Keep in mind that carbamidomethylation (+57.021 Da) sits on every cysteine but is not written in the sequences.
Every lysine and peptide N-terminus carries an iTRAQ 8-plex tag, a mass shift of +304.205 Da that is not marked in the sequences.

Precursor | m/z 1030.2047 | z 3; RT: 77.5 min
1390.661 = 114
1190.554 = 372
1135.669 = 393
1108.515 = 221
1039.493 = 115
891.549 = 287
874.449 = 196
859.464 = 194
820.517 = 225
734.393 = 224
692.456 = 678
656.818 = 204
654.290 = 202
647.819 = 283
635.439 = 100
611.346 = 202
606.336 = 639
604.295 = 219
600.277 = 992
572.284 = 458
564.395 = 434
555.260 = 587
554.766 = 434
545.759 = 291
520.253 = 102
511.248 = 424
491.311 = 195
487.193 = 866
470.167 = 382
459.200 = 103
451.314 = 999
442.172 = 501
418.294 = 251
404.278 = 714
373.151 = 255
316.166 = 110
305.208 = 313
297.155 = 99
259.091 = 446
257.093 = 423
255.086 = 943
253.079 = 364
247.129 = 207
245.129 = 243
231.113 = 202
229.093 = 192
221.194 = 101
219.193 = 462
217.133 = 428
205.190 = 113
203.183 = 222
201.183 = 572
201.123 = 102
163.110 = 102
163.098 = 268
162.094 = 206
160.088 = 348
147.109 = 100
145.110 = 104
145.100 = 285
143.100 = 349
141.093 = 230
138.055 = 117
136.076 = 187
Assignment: VSN(deam)GAGTM(ox)SVSLVADENPFAQGALK
Confidence in the match: confident, 99%
Theoretical neutral mass: 3087.6008 Da
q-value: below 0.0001
Taxon: Homo sapiens
Order taken from the database: G4-A5, G6-M8, S9-N17, P18-F19
What each peak is: 451.31 y1, 404.28 b1, 692.46 y4, 606.34 b3, 564.40 y2, 1135.67 y8, 305.21 intact tag, 891.55 y6, 820.52 y5, 734.39 b5, 1108.52 b9-H2O, 874.45 b7-H2O, 491.31 b2, 1039.49 b8, 316.17 int PFA, 635.44 y3

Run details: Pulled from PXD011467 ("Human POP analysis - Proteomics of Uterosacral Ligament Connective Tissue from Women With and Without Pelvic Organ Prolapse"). The sample derives from Homo sapiens. Tissue ground in liquid nitrogen, extracted in SDS/DTT/Tris buffer at 95 °C with sonication, tryptic digestion, iTRAQ labelling, LC-MS/MS on a Q Exactive. Experimental condition: material: uterosacral ligament connective tissue. Proteolytic enzyme: trypsin. Acquisition instrument: Q Exactive.